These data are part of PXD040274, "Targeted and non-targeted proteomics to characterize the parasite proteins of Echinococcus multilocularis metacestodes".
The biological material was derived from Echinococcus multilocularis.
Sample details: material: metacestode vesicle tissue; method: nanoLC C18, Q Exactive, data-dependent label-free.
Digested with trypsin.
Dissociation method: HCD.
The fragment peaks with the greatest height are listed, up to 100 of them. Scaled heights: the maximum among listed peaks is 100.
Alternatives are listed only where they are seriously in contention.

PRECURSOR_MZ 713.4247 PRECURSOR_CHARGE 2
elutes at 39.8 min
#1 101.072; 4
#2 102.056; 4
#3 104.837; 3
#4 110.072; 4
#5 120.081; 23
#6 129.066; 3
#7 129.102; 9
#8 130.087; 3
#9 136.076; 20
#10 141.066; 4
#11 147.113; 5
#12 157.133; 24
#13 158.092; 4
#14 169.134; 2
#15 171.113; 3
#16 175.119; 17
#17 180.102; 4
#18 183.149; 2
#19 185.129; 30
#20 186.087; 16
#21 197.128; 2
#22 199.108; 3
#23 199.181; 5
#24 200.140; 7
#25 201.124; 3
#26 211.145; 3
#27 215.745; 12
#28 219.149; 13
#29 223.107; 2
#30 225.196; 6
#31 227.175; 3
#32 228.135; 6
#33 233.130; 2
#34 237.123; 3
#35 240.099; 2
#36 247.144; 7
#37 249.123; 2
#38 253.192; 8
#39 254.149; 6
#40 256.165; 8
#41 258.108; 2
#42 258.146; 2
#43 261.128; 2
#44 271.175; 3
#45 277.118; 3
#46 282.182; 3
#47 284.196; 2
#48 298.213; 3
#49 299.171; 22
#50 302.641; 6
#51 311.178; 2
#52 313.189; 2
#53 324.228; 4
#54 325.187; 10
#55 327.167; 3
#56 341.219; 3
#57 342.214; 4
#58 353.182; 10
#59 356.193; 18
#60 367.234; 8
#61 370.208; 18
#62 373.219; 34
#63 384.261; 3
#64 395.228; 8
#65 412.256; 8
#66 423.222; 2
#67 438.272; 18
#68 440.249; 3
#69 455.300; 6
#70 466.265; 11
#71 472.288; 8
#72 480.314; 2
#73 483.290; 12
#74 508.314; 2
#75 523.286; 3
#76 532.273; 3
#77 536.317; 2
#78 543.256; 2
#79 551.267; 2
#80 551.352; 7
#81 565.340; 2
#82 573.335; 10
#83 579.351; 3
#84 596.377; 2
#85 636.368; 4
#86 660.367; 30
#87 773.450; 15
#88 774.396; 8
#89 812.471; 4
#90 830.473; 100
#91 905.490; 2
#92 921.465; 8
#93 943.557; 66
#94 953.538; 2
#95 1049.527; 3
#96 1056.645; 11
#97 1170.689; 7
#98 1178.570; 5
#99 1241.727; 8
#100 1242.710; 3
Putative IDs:
1. ALANLLGLSTVPTR, probability 0.99
Modified residues: none
Molecular formula: C63H112N18O19
Calculated monoisotopic mass: 1424.8351 Da
Precursor error: -0.2 ppm
Matched intensity: 64%
Bond coverage: 11 of 13
Protein match: Eukaryotic translation initiation factor 3 (EmuJ_000738200, A0A068Y4X0)
Protein's organism: Echinococcus multilocularis
Observed mass: 1424.835 Da
Order taken from the database: A1-L2, P12-T13
Fragment ions: y(1) 175.12 | y(3) 373.22 | y(4) 472.29 | y(5) 573.34 | y(6) 660.37 | y(7) 773.45 | y(8) 830.47 | y(9) 943.56 | y(10) 1056.65 | y(11) 1170.69 | y(12) 1241.73 | b(2) 185.13 | b(3) 256.17 | b(4) 370.21 | b(5) 483.29 | b(6) 596.38 | y(1)-NH3 158.09 | y(3)-NH3 356.19 | b(4)-NH3 353.18 | b(5)-NH3 466.27 | b(6)-NH3 579.35 | b(7)-NH3 636.37 | a(2) 157.13 | a(4) 342.21 | a(5) 455.30 | int(VP-CO) 169.13 | int(LG) 171.11 | int(AN) 186.09 | int(VP) 197.13 | int(PT) 199.11 | int(LL-CO) 199.18 | int(NL-CO) 200.14 | int(LS) 201.12 | int(LL) 227.18 | int(NL) 228.14 | int(GLS) 258.15 | int(LLG) 284.20 | int(LAN) 299.17 | int(NLL) 341.22 | int(LANL) 412.26
Further peaks fit a co-eluting peptide: VFEQFLEEVER, 2+, precursor 712.86. Ions: b(2) 247.14 | y(4) 532.27 | y(6) 774.40 | y(7) 921.47 | y(8) 1049.53 | y(9) 1178.57